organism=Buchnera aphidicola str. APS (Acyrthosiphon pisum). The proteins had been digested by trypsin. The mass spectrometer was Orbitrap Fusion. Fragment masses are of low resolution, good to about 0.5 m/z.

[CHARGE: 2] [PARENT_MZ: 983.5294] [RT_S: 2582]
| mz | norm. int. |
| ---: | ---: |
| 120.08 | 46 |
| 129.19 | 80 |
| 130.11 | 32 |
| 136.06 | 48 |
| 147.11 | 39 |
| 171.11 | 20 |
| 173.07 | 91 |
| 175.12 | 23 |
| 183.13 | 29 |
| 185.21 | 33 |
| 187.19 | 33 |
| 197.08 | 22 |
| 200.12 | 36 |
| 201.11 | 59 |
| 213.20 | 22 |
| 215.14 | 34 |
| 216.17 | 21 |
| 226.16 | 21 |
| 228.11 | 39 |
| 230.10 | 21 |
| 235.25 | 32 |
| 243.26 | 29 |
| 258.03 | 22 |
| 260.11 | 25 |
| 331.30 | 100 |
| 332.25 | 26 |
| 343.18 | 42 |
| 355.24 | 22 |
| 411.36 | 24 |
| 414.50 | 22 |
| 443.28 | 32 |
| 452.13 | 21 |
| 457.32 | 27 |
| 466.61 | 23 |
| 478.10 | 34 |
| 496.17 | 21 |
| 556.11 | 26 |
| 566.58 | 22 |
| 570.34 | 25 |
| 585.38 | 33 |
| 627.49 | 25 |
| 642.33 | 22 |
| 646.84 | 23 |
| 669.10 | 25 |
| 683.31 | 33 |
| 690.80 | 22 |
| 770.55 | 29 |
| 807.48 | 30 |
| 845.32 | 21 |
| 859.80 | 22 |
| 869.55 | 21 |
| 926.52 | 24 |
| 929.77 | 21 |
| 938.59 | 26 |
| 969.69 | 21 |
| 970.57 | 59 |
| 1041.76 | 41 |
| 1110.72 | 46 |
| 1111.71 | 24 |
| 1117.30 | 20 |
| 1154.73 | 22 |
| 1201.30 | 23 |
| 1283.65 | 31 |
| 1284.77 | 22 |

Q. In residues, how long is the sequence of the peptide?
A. Length: 17 residues.

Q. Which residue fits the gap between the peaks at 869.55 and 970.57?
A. Observed 101.02, residue mass 101.05, matched to threonine (T).

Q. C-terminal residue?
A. Lysine, written K.

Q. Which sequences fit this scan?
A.
* VKNDLIELATVEYFPSK (99%)

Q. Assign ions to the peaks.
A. 120.08 immonium F | 129.19 y(1)-H2O | 136.06 immonium Y | 147.11 y(1) | 200.12 a(2) | 228.11 b(2) | 331.30 y(3) | 457.32 b(4) | 478.10 y(4) | 570.34 b(5) | 642.33 y(11)++ | 683.31 b(6) | 770.55 y(6) | 869.55 y(7) | 970.57 y(8) | 1041.76 y(9) | 1154.73 y(10) | 1283.65 y(11) | 1284.77 y(11) isotope

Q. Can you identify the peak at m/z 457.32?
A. Peak at m/z 457.32, assigned b(4): the first 4 residues (VKND), charge 1+.

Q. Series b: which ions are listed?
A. b2, b4, b5 and b6.

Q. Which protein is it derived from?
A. Translation initiation factor IF-3 (infC, P57226), residues 148 to 164.

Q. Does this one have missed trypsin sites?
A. 1 (after K2).